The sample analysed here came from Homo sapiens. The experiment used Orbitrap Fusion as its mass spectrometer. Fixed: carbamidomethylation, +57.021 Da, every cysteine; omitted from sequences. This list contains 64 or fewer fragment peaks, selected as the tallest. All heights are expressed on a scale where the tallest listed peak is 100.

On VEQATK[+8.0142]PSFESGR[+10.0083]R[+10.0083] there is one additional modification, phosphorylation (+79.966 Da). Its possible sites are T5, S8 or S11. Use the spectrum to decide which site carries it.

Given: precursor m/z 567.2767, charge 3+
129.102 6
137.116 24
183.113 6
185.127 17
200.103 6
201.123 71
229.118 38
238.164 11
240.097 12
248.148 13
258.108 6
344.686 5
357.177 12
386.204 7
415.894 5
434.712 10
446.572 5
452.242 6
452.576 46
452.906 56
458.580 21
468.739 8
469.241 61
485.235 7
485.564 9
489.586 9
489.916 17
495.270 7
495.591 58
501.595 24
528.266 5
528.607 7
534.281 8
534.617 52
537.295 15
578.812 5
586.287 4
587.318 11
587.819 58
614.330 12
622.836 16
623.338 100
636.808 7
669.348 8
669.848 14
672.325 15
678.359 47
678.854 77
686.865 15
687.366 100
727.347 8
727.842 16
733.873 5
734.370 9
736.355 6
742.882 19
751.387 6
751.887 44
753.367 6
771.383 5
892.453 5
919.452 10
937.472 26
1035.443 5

S8 carries the modification: VEQATK[+8.0142]PS[+79.9663]FESGR[+10.0083]R[+10.0083]. Judged by y9++ at 586.287 and y8+ at 1035.443, the fit is to S8 and not to T5. The observation of y4++ at 248.148 and y6++ at 386.204 is consistent with S8 and inconsistent with S11.

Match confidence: probable
Other possibilities: VEQATK[+8.0142]PSFES[+79.9663]GR[+10.0083]R[+10.0083], unlikely
Peaks accounted for (first sequence): y1+ +R[+10.0083] (185.127), y4++ +SGR[+10.0083] (248.148), y6++ +FE (386.204), y8+ +PS[+79.9663] (1035.443), y9++ +K[+8.0142] (586.287), y10++ +T (636.808), y11++ +A (672.325), y12++ +Q (736.355), b2+ +VE (229.118), b3+ +Q (357.177), y8-H3PO4+ (937.472), y8-H3PO4++ (469.241), y9-H3PO4++ (537.295), y10-H3PO4++ (587.819), y11-H3PO4++ (623.338), y12-H3PO4++ (687.366), y12-H2O++ (727.347), y12-NH3++ (727.842), y13-H3PO4++ (751.887), a2+ (201.123), p-H3PO4+++ (534.617), int QA (200.103), int TK[+8.0142] (238.164), int EQ-H2O (240.097), int EQ (258.108)